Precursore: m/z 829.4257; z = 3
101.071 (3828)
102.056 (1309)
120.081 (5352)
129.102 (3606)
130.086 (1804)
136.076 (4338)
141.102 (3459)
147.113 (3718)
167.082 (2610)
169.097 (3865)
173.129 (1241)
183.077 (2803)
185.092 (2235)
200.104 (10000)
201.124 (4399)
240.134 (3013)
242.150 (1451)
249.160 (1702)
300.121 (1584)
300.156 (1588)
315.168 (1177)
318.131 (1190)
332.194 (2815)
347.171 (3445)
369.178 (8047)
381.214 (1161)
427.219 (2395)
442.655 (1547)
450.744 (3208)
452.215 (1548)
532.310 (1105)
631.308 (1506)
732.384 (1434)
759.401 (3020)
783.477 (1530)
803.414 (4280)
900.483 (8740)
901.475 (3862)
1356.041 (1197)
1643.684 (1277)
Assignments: y1 = 147.113; y3 = 332.194; y5 = 532.310; y7 = 732.384; y8 = 803.414; y9 = 900.483; y9++ = 450.744; b2 = 200.104; b3 = 347.171; b7 = 759.401; y1-H2O = 129.102; y1-NH3 = 130.086; y2-NH3 = 201.124; y3-NH3 = 315.168; b2-NH3 = 183.077; int. AP-CO = 141.102; int. PS-H2O = 167.082; int. AP = 169.097; int. PS = 185.092; int. APA = 240.134; int. LDA = 300.156; int. EAPA = 369.178; int. PSLE = 427.219; immonium Q = 101.071; immonium E = 102.056; immonium F = 120.081
Interpretation: AQFLDALNDTPSLEAPAAETVNAK (90%)
Modifications: none
Theoretical neutral mass: 2485.2336 Da
Error: +8.7 ppm
Explained intensity: 79%
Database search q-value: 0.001
From protein: Cytoplasmic filament protein A (HMPREF9195_01618, A0AA87TEN0)
Residues: 624-647
Precursor neutral mass: 2485.255 Da

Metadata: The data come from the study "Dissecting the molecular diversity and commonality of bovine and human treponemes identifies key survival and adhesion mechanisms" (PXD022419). Recorded for this sample: organism: Treponema sp. T19; material: cell pellet. The peptides result from digestion with trypsin. Acquisition was done on Q Exactive.